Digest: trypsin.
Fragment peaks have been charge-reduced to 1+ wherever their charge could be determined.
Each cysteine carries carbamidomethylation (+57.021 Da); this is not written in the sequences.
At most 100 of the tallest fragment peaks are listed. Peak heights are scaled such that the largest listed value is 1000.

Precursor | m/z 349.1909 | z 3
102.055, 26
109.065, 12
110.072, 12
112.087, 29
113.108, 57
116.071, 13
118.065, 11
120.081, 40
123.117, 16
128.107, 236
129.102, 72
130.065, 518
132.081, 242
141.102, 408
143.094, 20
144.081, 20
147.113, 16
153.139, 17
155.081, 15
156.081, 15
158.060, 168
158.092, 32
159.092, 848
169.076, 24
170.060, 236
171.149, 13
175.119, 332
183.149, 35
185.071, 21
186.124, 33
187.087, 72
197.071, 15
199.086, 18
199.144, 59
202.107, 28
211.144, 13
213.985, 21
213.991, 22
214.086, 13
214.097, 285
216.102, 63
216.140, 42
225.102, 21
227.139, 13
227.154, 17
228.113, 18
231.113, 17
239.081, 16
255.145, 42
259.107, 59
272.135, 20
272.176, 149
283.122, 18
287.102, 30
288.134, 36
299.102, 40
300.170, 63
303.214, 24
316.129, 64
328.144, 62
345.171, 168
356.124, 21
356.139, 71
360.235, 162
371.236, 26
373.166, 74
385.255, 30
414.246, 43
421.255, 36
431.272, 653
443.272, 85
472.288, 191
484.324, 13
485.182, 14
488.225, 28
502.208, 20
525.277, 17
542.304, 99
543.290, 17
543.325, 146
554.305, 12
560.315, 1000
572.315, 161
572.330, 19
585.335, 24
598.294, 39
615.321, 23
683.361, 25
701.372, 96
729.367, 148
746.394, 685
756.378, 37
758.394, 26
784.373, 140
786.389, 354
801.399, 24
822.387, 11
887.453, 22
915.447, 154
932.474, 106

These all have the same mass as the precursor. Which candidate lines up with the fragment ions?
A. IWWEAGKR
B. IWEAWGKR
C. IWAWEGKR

Answer: A
Counting the matched b and y ions gives 9 for A, 6 for B and 6 for C.

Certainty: 99%
Assignments:
175.119	y1
303.214	y2
360.235	y3
431.272	y4
216.140	y4 2+
560.315	y5
746.394	y6
932.474	y7
300.170	b2
158.092	y1-NH3
414.246	y4-NH3
542.304	y5-H2O
543.290	y5-NH3
729.367	y6-NH3
915.447	y7-NH3
272.176	a2
186.124	int. GK
288.134	int. WE-CO
316.129	int. WE
345.171	int. WW-CO
373.166	int. WW
502.208	int. WWE
102.055	immonium E
112.087	immonium R-NH3
159.092	immonium W